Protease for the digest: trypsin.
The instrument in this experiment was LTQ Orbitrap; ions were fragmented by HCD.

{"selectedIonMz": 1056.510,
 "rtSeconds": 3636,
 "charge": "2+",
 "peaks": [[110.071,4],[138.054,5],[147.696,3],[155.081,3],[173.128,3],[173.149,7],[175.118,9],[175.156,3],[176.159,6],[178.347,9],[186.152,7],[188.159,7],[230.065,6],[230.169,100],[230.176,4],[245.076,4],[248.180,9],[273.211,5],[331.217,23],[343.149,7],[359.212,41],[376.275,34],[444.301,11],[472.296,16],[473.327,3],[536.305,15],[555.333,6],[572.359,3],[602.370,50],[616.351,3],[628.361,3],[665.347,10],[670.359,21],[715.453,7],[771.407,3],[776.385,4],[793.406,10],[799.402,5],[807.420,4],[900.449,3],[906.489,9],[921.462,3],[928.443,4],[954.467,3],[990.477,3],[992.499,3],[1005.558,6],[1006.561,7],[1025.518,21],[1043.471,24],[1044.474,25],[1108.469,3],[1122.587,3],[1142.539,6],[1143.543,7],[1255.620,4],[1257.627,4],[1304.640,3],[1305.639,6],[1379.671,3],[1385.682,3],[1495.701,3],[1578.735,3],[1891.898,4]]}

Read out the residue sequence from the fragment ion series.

Neutral mass 2111.005 Da (precursor m/z 1056.510, 2+).

y ladder as read from the C-terminus, with water plus a proton (19.018) as the base:
y1 376.275: +357.257 = K(+229.16)
y2 536.305: +160.030 = C(+57.02)
y3 665.347: +129.042 = E
y4 793.406: +128.059 = Q
y5 906.489: +113.083 = L/I
y6 1005.558: +99.069 = V
From the last y ion to the intact peptide (MH+): 1106.45 = a gap, left open

b ions in order from the N-terminus, measured from a proton (1.007):
b1 359.212: +358.205 = E with the terminal +229.16
b2 472.296: +113.084 = L/I

The complement of y 1005.558 lies 635.17 from b 472.296: a gap, left open

Partial sequence: (+229.16)-EL(635.17 Da)VLQEC(+57.02)K(+229.16). Read L as L or I.

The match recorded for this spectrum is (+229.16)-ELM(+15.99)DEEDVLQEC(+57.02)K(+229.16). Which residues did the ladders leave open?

- M(+15.99)DEED: calculated 635.174, observed 635.17
Peptide mass: 2111.017 Da (calculated).

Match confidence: very strong, 99%
Matched peaks: 230.17 is whole tag, 331.22 is a1, 359.21 is b1, 376.28 is y1, 444.30 is a2, 472.30 is b2, 536.31 is y2, 555.33 is b3-CH4SO, 665.35 is y3, 670.36 is b4-CH4SO, 776.39 is y4-NH3, 793.41 is y4, 799.40 is b5-CH4SO, 906.49 is y5, 928.44 is b6-CH4SO, 1005.56 is y6, 1006.56 is y6 isotope, 1043.47 is b7-CH4SO, 1044.47 is b7-CH4SO isotope, 1142.54 is b8-CH4SO, 1143.54 is b8-CH4SO isotope, 1255.62 is b9-CH4SO